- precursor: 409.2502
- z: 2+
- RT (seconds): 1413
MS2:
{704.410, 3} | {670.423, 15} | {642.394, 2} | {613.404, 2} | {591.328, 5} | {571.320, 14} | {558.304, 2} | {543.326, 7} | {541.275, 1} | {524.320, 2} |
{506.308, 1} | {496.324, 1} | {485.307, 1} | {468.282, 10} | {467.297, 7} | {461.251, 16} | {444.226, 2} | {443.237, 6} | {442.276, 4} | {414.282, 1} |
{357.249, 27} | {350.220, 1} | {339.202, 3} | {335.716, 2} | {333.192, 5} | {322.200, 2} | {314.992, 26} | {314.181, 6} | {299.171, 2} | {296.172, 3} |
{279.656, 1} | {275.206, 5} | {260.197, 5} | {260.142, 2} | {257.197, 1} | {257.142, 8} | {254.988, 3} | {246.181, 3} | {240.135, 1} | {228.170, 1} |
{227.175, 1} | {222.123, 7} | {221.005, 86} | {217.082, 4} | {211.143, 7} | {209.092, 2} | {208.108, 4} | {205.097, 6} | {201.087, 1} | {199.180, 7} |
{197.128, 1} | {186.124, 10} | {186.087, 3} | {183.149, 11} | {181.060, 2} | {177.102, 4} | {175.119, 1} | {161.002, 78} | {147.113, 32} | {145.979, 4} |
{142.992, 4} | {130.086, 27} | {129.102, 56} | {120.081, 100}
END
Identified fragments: 147.113: y1 +K | 260.197: y2 +I | 357.249: y3 +P | 485.307: y4 +Q | 613.404: y5 +K | 670.423: y6 +G | 335.716: y6^2 | 205.097: b2 +FG | 333.192: b3 +K | 461.251: b4 +Q | 558.304: b5 +P | 279.656: b5^2 | 129.102: y1-H2O | 130.086: y1-NH3 | 467.297: y4-H2O | 468.282: y4-NH3 | 443.237: b4-H2O | 444.226: b4-NH3 | 222.123: b4-H2O^2 | 541.275: b5-NH3 | 177.102: a2 | 183.149: internal-PI-CO | 186.124: internal-GK | 211.143: internal-PI | 314.181: internal-GKQ | 339.202: internal-QPI | 120.081: immonium F
Peptide matches:
1. FGKQPIK (prob. 0.99)
Mods: none | Elemental formula: C39H64N10O9 | Calculated monoisotopic mass: 816.4858 Da | Share of listed intensity explained: 56% | Cleavages seen: 6 of 6 | Source protein: Pyruvate-ferredoxin oxidoreductase (TDE_2198, Q73KL9) | Measured neutral mass: 816.486 Da | Order not fixed by the main ion series: none

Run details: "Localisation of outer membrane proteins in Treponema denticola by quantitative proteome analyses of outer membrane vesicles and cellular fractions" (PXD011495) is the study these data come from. The sample was taken from Treponema denticola ATCC 35405. Conditions of this sample: strain: ATCC 35405. The protease used was trypsin. For these measurements the instrument was Q Exactive.